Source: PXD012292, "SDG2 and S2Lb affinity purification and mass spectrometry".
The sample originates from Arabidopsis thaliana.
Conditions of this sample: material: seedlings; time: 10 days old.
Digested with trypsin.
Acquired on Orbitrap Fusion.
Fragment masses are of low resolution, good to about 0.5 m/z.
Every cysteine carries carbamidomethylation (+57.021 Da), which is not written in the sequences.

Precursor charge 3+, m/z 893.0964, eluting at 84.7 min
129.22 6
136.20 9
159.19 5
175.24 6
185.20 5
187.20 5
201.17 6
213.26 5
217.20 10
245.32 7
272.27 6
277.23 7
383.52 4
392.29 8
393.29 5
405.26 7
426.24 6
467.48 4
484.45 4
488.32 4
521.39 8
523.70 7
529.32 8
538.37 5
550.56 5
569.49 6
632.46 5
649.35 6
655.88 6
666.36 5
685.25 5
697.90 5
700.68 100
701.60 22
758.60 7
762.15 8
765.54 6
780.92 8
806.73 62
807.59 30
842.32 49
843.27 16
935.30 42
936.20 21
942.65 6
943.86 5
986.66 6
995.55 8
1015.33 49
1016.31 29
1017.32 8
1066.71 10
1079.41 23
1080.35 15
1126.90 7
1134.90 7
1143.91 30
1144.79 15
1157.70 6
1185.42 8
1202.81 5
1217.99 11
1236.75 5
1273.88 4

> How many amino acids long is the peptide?
A total of 22 residues.

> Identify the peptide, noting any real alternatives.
{"MLM[Oxidation]EQCWAPDPFVRPAFPEIAR": "90%", "M[Oxidation]LMEQCWAPDPFVRPAFPEIAR": "5%"}
Same sequence; the site is what is uncertain.

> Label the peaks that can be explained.
159.19 = W immonium, 175.24 = y1, 217.20 = a2, 245.32 = b2, 392.29 = b3, 488.32 = y4, 521.39 = b4, 632.46 = b5-NH3, 649.35 = b5, 700.68 = y12 2+, 762.15 = b12 2+, 806.73 = y14 2+, 842.32 = y15 2+, 935.30 = y16 2+, 995.55 = b7, 1015.33 = y17 2+, 1066.71 = b8, 1079.41 = y18 2+, 1143.91 = y19 2+, 1273.88 = y21 2+